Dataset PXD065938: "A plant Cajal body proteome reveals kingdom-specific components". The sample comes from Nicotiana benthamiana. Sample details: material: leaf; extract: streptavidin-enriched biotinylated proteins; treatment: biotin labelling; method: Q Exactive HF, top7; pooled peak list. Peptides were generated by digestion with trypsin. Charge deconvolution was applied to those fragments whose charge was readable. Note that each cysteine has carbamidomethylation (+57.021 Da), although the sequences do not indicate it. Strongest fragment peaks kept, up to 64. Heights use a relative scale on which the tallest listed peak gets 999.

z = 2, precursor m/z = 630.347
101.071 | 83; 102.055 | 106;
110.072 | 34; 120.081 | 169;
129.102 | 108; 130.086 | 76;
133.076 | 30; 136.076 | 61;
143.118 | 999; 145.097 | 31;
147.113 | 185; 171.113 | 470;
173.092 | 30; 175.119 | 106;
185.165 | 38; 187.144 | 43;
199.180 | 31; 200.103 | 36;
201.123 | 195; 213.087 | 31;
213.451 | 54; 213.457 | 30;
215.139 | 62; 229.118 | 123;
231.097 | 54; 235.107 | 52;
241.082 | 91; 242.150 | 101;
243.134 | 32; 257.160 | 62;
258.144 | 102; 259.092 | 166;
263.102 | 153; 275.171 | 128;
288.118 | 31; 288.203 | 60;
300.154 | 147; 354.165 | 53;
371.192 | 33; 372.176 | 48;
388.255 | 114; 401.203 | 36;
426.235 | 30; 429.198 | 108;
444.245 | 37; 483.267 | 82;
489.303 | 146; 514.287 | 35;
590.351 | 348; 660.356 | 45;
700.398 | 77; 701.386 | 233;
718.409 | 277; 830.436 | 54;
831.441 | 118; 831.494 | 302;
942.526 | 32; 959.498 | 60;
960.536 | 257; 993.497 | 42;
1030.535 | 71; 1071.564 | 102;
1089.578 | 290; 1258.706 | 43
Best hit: GIEELQTTLQK (99%)
Calculated mass: 1258.6769 Da | Share of listed intensity explained: 75% | Cleavages seen: 9 of 10 | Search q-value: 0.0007 | Protein: Small ribosomal subunit protein uS3c (rps3, Q3C1L6) | Protein positions: 91-101 | Neutral mass: 1258.679 Da
Matched peaks: y1 147.113, y2 275.171, y3 388.255, y4 489.303, y5 590.351, y6 718.409, y7 831.494, y8 960.536, y9 1089.578, b2 171.113, b3 300.154, b4 429.198, y1-H2O 129.102, y1-NH3 130.086, y2-H2O 257.160, y2-NH3 258.144, y6-H2O 700.398, y6-NH3 701.386, y8-H2O 942.526, y9-H2O 1071.564, a2 143.118, a4 401.203, int TL-CO 187.144, int TL 215.139, int EE-CO 231.097, int EE-H2O 241.082, int LQ 242.150, int IE 243.134, int EE 259.092, int IEE-H2O 354.165, int ELQ 371.192, int IEE 372.176, int LQTT 444.245, imm(Q) 101.071, imm(E) 102.055